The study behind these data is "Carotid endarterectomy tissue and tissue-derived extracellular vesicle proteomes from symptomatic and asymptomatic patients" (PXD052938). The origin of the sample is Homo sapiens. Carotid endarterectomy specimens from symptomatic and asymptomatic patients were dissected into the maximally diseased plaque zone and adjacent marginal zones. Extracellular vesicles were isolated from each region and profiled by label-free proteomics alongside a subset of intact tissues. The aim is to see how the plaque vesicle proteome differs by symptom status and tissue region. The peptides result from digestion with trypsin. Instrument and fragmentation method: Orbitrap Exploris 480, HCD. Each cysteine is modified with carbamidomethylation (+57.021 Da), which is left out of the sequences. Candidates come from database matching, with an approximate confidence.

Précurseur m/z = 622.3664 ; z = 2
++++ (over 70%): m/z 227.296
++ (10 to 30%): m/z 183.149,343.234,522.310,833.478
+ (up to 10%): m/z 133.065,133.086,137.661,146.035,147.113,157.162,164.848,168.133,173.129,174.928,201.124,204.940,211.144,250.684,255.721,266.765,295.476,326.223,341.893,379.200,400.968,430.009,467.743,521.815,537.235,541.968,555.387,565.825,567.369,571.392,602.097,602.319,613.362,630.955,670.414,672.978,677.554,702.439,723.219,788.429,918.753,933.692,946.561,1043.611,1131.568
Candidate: LSPIYN[+0.9840]LVPVK
Probability correct: 0.99
Alternatives: none close
Modified residues: deamidation on N6
Elemental formula: C60H98N12O16
Mass error: -3.3 ppm
Bond coverage: 8 of 10
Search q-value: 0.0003
Source protein: Complement component C9 (C9, P02748)
Position in protein: 473-483
Species: Homo sapiens
Measured neutral mass: 1242.718 Da
Residues whose order the peaks leave open: L7-V8, P9-V10
Peak identities: 522.310 y9 2+ | 833.478 y7 | 343.234 y3 | 1043.611 y9 | 201.124 b2 | 946.561 y8 | 670.414 y6 | 565.825 y10 2+ | 173.129 a2 | 147.113 y1 | 555.387 y5 | 602.319 PIYN[+0.9840]L internal | 613.362 parent-H2O 2+